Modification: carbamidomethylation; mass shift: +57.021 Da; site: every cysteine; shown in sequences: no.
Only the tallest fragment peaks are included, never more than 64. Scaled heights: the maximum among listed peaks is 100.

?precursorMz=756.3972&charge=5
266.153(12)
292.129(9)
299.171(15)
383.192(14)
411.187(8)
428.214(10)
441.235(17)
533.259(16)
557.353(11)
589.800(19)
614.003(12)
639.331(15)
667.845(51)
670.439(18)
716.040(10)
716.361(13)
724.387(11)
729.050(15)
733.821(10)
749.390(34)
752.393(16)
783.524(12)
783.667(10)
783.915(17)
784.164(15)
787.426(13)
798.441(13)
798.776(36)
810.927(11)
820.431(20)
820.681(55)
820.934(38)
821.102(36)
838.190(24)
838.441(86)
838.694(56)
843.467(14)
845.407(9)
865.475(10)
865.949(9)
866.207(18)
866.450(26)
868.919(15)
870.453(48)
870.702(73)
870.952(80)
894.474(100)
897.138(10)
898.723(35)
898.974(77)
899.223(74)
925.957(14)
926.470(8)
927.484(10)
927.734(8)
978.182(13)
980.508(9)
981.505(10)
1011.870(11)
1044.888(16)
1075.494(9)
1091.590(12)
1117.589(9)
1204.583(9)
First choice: ANLEAFTVDKDITLTNDKPATAIGVIGNFTDAERR isolated at M+1
Estimated probability: 0.85
Runners-up: something else (0.15)
Calculated monoisotopic mass: 3775.9381 Da; Explained intensity: 20%; Bond coverage: 11 of 34; Organism: Homo sapiens; Residues the ladder does not order: A1-L3, A5-D11, I12-L14, T15-K18, P19-A22, G27-D31, A32-R35
Assignments:
y4++	266.153
b3+	299.171
b4-NH3+	411.187
b4+	428.214
y9++	533.259
y10++	589.800
y11++	639.331
y12++	667.845
y13++	724.387
y21+++	749.390
y17++	894.474
b11+	1204.583

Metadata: This sample is of Homo sapiens origin. Conditions of this sample: strain: A549; material: cells; treatment: TNF-alpha; extract: FLAG-TNF receptor complex pull-down, in-gel digestion; method: SILAC labelling; fraction: 2. The digesting enzyme was trypsin. Fragmentation used: HCD.